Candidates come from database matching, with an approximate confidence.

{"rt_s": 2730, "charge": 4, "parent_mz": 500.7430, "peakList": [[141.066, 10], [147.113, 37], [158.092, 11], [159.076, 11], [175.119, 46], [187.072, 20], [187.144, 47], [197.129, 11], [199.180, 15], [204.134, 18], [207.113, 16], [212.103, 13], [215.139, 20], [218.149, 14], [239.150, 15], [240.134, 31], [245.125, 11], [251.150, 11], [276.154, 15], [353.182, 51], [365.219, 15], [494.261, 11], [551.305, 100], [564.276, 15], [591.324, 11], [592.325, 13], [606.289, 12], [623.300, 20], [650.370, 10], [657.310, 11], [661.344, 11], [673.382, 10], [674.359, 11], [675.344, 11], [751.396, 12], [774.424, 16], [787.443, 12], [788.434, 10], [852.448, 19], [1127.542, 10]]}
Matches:
1. MQKLGEGEGSMTKEEFAK, almost certain, 99%
Modifications: none; Theoretical neutral mass: 1998.9391 Da; Error: +1.9 ppm; Bonds covered: 10 of 17; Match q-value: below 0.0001; Measured neutral mass: 1998.943 Da; Order taken from the database: M1-L4, G5-E6, G7-E8, G9-M11
Peak labels:
147.113,y1
218.149,y2
365.219,y3
494.261,y4
623.300,y5
751.396,y6
852.448,y7
1127.542,y10
564.276,y10^2
657.310,y12^2
251.150,b4^2

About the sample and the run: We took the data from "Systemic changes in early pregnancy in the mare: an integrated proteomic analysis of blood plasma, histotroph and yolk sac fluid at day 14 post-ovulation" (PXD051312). This sample is of Equus caballus origin. The proteins had been digested by trypsin. MS2 fragmentation method: HCD.